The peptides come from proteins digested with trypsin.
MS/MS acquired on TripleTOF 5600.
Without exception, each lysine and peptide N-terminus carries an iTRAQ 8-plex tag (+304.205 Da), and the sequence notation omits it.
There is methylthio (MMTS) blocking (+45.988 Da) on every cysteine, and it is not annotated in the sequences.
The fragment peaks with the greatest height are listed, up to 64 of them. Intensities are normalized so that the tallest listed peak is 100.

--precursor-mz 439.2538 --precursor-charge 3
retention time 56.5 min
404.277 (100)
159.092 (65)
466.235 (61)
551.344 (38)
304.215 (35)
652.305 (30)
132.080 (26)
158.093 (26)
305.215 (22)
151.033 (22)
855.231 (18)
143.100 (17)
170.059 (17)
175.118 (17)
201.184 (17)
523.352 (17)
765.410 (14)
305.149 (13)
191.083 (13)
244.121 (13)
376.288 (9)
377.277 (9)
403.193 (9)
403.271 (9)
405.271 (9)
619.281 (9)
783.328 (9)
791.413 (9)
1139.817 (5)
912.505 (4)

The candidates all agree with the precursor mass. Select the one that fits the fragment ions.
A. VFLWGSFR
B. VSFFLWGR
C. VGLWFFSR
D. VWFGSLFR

A, VFLWGSFR.

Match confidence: 95%
Peak assignments: 158.093 y1-NH3 | 159.092 imm(W) | 175.118 y1 | 376.288 a1 | 404.277 b1 | 466.235 y4 | 523.352 a2 | 551.344 b2 | 652.305 y5 | 765.410 y6